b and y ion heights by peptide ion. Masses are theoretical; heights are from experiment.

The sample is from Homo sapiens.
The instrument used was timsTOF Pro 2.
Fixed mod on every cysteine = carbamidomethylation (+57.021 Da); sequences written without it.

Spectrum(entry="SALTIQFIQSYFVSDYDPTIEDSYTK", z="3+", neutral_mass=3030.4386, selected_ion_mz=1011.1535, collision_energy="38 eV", peaks=[(527.259, 66, "y9(2+)"), (742.325, 69, "y6"), (761.419, 88, "b7"), (1053.510, 17, "y9"), (1168.537, 100, "y10")])

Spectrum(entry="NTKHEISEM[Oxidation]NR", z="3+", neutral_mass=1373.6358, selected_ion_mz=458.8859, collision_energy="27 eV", peaks=[(241.130, 23, "b4(2+)"), (289.162, 35, "y2"), (305.651, 26, "b5(2+)"), (362.193, 40, "b6(2+)"), (405.709, 32, "b7(2+)"), (436.197, 36, "y3"), (481.252, 10, "b4"), (516.232, 12, "y8(2+)"), (543.748, 11, "b9(2+)"), (565.240, 40, "y4"), (580.280, 33, "y9(2+)"), (610.294, 27, "b5"), (630.804, 49, "y10(2+)"), (652.272, 100, "y5"), (723.378, 9, "b6"), (765.356, 5, "y6"), (894.399, 26, "y7"), (1031.458, 18, "y8")])

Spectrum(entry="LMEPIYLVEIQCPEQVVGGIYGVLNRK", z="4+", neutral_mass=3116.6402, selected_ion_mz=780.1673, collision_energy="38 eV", peaks=[(417.257, 70, "y3"), (510.303, 14, "y9(2+)"), (530.341, 65, "y4"), (584.311, 96, "b5"), (588.348, 93, "y11(2+)"), (747.375, 16, "b6"), (814.960, 38, "y15(2+)"), (860.459, 39, "b7"), (959.004, 100, "y17(2+)"), (959.527, 51, "b8"), (962.578, 23, "y8"), (1015.546, 16, "y18(2+)"), (1019.600, 38, "y9"), (1076.621, 16, "y10"), (1267.675, 33, "y22(2+)"), (1274.758, 29, "y12")])

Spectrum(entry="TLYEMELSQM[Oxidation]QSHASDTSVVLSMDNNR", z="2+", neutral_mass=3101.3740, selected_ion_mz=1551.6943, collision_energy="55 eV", peaks=[(403.205, 100, "y3"), (518.232, 69, "y4"), (948.457, 31, "y8"), (1235.605, 16, "y11"), (1350.632, 30, "y12")])

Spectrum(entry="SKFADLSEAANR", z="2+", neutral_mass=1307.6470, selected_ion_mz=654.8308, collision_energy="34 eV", peaks=[(216.134, 10, "b2"), (289.162, 12, "y2"), (360.199, 21, "y3"), (363.203, 52, "b3"), (431.236, 28, "y4"), (434.240, 14, "b4"), (549.267, 13, "b5"), (560.279, 18, "y5"), (647.311, 98, "y6"), (662.351, 2, "b6"), (749.383, 8, "b7"), (760.395, 33, "y7"), (875.422, 45, "y8"), (878.425, 7, "b8"), (946.459, 66, "y9"), (949.463, 10, "b9"), (1020.500, 4, "b10"), (1093.527, 100, "y10")])

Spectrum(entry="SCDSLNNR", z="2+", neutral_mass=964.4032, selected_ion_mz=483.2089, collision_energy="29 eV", peaks=[(248.070, 16, "b2"), (289.162, 25, "y2"), (363.097, 22, "b3"), (403.205, 45, "y3"), (450.129, 7, "b4"), (516.289, 20, "y4"), (603.321, 84, "y5"), (718.348, 100, "y6"), (878.378, 13, "y7")])